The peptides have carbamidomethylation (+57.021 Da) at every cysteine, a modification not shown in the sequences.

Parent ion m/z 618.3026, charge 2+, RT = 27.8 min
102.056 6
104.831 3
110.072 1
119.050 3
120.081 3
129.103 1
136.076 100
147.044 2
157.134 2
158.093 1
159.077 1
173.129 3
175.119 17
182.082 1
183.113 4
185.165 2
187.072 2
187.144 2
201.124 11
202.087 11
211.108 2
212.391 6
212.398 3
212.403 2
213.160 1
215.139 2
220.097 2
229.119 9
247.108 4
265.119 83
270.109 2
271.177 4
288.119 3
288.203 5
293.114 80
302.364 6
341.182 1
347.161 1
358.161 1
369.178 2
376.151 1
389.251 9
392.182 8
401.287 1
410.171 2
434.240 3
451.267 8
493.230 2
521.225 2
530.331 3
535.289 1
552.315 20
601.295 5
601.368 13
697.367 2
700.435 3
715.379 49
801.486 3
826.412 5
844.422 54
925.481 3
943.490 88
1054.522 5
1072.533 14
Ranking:
- YEVEYTYLR | 99%
Theoretical neutral mass: 1234.5870 Da | Matched intensity: 83% | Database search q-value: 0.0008 | Measured neutral mass: 1234.591 Da | Stretches of unproven order: none
Labelled peaks:
| m/z | ion |
|---|---|
| 102.056 | imm(E) |
| 136.076 | imm(Y) |
| 158.093 | y1-NH3 |
| 175.119 | y1 |
| 201.124 | internal EV-CO |
| 211.108 | internal EV-H2O |
| 229.119 | internal EV |
| 265.119 | a2 |
| 271.177 | y2-NH3 |
| 288.203 | y2 |
| 293.114 | b2 |
| 358.161 | internal EVE |
| 392.182 | b3 |
| 434.240 | y3-NH3 |
| 451.267 | y3 |
| 493.230 | a4 |
| 521.225 | b4 |
| 535.289 | y4-NH3 |
| 552.315 | y4 |
| 697.367 | y5-H2O |
| 715.379 | y5 |
| 826.412 | y6-H2O |
| 844.422 | y6 |
| 925.481 | y7-H2O |
| 943.490 | y7 |
| 1054.522 | y8-H2O |
| 1072.533 | y8 |

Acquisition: The sample was taken from Legionella pneumophila. Proteolysis: trypsin. The spectra come from Q Exactive, and fragmentation was by HCD.